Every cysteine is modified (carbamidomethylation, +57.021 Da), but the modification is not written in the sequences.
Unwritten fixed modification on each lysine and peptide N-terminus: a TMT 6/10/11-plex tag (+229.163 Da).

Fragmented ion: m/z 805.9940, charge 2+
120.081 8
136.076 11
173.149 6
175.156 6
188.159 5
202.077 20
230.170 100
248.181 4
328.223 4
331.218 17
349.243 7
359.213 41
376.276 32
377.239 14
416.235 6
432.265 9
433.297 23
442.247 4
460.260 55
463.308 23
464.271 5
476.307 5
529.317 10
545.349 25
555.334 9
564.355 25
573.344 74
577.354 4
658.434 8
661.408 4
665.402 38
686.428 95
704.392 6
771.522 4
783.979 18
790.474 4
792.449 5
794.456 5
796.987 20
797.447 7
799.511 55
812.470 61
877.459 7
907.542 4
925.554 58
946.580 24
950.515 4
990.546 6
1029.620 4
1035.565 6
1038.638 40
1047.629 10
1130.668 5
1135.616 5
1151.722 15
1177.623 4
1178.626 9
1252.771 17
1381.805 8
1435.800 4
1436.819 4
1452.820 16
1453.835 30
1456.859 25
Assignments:
120.081  imm. F
230.170  intact tag
328.223  int. TII
331.218  a(1)
359.213  b(1)
376.276  y(1)
432.265  a(2)
442.247  b(2)-H2O
460.260  b(2)
463.308  y(2)
545.349  a(3)
555.334  b(3)-H2O
564.355  y(3)
573.344  b(3)
658.434  a(4)
665.402  y(4)
686.428  b(4)
771.522  a(5)
794.456  y(5)-H2O
796.987  p-H2O++
799.511  b(5)
812.470  y(5)
907.542  y(6)-H2O
925.554  y(6)
946.580  b(6)
1029.620  b(7)-H2O
1038.638  y(7)
1047.629  b(7)
1130.668  b(8)-H2O
1151.722  y(8)
1252.771  y(9)
First choice: ETIIIFTTSK (firm)
Modified residues: only the fixed ones
Chemical formula: C69[13C]8H129N13[15N]2O21
Explained intensity: 75%
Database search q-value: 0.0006
From protein: Response regulator transcription factor (EU348_21005, A0A411DT25)
Order not shown by the fragments: none

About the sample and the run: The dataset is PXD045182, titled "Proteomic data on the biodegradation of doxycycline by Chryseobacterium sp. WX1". In terms of species, the sample is from Chryseobacterium sp. P567. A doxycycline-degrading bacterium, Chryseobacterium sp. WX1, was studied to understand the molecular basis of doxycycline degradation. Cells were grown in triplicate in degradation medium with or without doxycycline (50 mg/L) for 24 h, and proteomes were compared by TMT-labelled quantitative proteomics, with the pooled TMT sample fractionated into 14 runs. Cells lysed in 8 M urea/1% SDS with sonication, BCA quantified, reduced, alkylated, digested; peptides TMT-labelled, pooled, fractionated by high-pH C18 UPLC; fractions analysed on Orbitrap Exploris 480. Recorded for this sample: strain: WX1; material: cells; time: 24 h; medium: doxycycline degradation medium. The digestion used trypsin. How were the spectra acquired? On Orbitrap Exploris 480, using HCD.